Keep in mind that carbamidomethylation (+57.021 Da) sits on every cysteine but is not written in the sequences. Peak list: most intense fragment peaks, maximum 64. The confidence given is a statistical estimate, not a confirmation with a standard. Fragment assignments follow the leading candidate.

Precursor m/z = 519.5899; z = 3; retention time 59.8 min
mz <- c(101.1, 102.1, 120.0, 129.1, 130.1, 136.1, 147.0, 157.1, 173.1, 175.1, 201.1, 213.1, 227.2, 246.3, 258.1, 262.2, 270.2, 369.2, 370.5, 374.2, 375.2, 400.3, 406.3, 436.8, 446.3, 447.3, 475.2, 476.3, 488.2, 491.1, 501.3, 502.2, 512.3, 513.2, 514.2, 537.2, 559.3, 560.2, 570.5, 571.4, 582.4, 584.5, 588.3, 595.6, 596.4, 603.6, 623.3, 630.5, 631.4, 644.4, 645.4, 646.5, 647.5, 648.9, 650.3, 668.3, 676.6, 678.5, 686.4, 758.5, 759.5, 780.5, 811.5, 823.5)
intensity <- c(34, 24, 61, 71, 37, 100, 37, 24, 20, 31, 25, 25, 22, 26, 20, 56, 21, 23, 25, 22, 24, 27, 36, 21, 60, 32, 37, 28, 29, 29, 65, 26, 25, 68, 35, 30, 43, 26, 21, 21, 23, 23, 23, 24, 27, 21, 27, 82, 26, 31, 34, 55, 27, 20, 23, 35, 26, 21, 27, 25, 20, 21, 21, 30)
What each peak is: {"y6": 630.5, "y4": 446.3, "y5": 559.3, "a1": 101.1, "y1": 175.1, "b7(2+)": 400.3, "b6": 686.4, "y2": 246.3, "y6 13C": 631.4, "y7": 758.5, "y1-H2O": 157.1, "y3": 375.2, "y12(2+)": 650.3, "b2": 258.1}
Putative peptide: QEPDESLQALAEAR
Conf.: almost certain
Not ruled out: n/a
Mods: none
Monoisotopic mass: 1555.7478 Da
Intensity explained: 23%
Bonds covered: 9 of 13
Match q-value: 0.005
Source protein: Uncharacterized protein (TGME49_244470, S8GFE9)

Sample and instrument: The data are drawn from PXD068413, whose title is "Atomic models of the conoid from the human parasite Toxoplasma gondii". In terms of species, the sample is from Toxoplasma gondii. Digestion was done with trypsin. The instrument in this experiment was Orbitrap Eclipse. Expect fragment mass errors of up to 0.5 m/z.